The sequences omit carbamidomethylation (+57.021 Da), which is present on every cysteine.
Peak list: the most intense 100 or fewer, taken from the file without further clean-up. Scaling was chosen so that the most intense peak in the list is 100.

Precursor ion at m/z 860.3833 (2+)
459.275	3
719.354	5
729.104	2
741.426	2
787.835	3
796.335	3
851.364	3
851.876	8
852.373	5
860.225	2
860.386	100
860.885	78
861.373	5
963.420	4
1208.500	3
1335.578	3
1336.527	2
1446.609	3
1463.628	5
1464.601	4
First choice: KQQQEDEDMEGVQR
P(correct): 90%
Not ruled out: n/a
Formula: C67H110N22O29S
Share of listed intensity explained: 92%
Bonds covered: 6 of 13
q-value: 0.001
Species: Myxococcus xanthus
Neutral mass: 1718.752 Da
What each peak is:
ion	m/z
y4	459.275
y6	719.354
y13-NH3++	787.835
y13++	796.335
p-H2O++	851.364
p-NH3++	851.876
p-NH3++ M+1	852.373
p++	860.386
p++ M+1	860.885
y8	963.420
y11	1335.578
y12-NH3	1446.609
y12	1463.628

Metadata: The material is from Myxococcus xanthus DK 1622. Experimental condition: strain: DK1622 background; material: cells. Protein digestion was performed with trypsin. Instrument and fragmentation method: Orbitrap Exploris 480, HCD.